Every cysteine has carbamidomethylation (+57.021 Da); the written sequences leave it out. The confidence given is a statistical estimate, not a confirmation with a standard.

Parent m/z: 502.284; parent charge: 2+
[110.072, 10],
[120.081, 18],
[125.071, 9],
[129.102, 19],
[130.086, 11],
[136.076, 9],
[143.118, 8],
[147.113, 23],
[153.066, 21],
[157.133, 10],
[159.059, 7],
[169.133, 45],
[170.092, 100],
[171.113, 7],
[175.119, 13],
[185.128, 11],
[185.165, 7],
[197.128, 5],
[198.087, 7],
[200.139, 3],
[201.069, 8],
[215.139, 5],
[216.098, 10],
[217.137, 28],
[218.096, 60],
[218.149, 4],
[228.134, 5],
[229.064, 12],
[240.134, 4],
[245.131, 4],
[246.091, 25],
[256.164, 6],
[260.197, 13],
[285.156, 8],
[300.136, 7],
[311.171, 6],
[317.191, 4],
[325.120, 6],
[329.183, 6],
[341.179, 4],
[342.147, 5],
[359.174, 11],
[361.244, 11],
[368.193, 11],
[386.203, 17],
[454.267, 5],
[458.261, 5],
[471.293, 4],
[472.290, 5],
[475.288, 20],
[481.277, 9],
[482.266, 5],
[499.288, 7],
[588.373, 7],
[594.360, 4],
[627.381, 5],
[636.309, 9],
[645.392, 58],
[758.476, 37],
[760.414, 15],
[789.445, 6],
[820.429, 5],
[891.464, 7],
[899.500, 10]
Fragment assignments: y1 +K at 147.11; y2 +L at 260.20; y3 +T at 361.24; y4 +N at 475.29; y5 +I at 588.37; y6 +G at 645.39; y7 +L at 758.48; b2 +NM at 246.09; b3 +L at 359.17; y1-H2O at 129.10; y1-NH3 at 130.09; y4-NH3 at 458.26; y6-H2O at 627.38; b2-NH3 at 229.06; b3-NH3 at 342.15; a2 at 218.10; int. GIN at 285.16; int. INT-H2O at 311.17; int. INT at 329.18; int. GINT at 386.20
Suggested sequence: NMLGINTLK
Est. probability: 99%
Mods: none
Calculated monoisotopic mass: 1002.5532 Da
Share of listed intensity explained: 42%
Bond coverage: 7 of 8
Precursor neutral mass: 1002.553 Da
Residues the ladder does not order: N1-M2

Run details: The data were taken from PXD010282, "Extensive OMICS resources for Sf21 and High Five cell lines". The study's record names Spodoptera frugiperda and Trichoplusia ni. Experimental condition: strain: Sf21; material: cells; extract: tryptic peptides, high pH reversed-phase prefractionated; method: MaxQuant Andromeda peak list, HCD FTMS. Enzyme used for proteolysis: trypsin. Peaks come from MaxQuant's processed lists, in which most multiply charged fragments are given as 1+.